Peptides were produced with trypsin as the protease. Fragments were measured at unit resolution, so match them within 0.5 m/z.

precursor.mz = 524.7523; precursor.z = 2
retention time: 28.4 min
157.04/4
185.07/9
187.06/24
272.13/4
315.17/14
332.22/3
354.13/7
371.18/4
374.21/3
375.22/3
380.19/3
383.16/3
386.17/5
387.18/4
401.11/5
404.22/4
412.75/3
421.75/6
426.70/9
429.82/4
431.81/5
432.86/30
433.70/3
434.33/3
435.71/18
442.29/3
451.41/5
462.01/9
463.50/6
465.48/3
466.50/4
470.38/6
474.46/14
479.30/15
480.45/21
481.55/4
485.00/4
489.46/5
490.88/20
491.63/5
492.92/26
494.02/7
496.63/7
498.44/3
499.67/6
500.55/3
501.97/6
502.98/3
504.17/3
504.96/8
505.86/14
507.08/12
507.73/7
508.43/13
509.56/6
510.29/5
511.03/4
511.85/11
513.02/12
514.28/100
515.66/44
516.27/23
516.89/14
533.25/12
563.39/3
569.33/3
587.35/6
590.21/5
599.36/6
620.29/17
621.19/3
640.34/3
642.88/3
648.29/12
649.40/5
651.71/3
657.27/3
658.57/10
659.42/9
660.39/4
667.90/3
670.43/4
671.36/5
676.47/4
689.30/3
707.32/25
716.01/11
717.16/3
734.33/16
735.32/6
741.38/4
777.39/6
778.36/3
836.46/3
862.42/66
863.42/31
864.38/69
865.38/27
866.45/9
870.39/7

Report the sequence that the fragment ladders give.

The precursor ion (m/z 524.7523, charge 2+) has a neutral mass of 1047.490 Da.

y ions in order from the C-terminus, measured from water plus a proton (19.018):
y2 187.06: +168.04 = a gap that fits A + P (order open)
y3 315.17: +128.11 = K/Q
y5 533.25: +218.08 = a gap that fits A + F, or A + M(+15.99), or C + D, or M + S (order open)
y6 648.29: +115.04 = D
y7 777.39: +129.10 = E
y8 864.38: +86.99 = S
The gap from the last y ion to the whole peptide (MH+) is 184.12, which corresponds to a gap that fits A + L/I, or P + S (order open)

From a start of one proton (1.007), the b ions read from the N-terminal end:
b2 185.07: +184.06 = a gap that fits A + L/I, or P + S (order open)
b3 272.13: +87.06 = S
b4 401.11: +128.98 = E
b ion 587.35: +186.24 = a gap that fits W, or A + D, or E + G, or S + V (order open)
b ion 734.33: +146.98 = perhaps F, or M(+15.99)
b ion 862.42: +128.09 = K/Q
Remainder from the last b ion to MH+ minus water: 168.07 = a gap that fits A + P (order open)

The complement of y 533.25 lies 71.10 from b 587.35: A

Putting the steps together: (184.06 Da)SEDA(146.98 Da)(K/Q)(168.04 Da). This is not a full sequence.

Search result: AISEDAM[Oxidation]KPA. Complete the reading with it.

The gap of 184.06 is AI, calculated 184.121.
The gap of 146.98 is M[Oxidation], calculated 147.035.
The gap of 168.04 is PA, calculated 168.090.
The peptide's calculated mass is 1047.491 Da.

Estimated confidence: 0.99
Assignments: y2 at 187.06, y3 at 315.17, y5 at 533.25, y6 at 648.29, y7 at 777.39, y8 at 864.38, y8^2+ at 432.86, b2 at 185.07, b3 at 272.13, b4 at 401.11, b6 at 587.35, b7 at 734.33, b8 at 862.42, b4-H2O at 383.16, b6-H2O at 569.33, a2 at 157.04, b9^2+ or y9-H2O^2+ at 480.45, p-H2O^2+ at 515.66, y6 M+1 at 649.40, b7 M+1 at 735.32, y7 M+1 at 778.36, b8 M+1 at 863.42, y8 M+1 at 865.38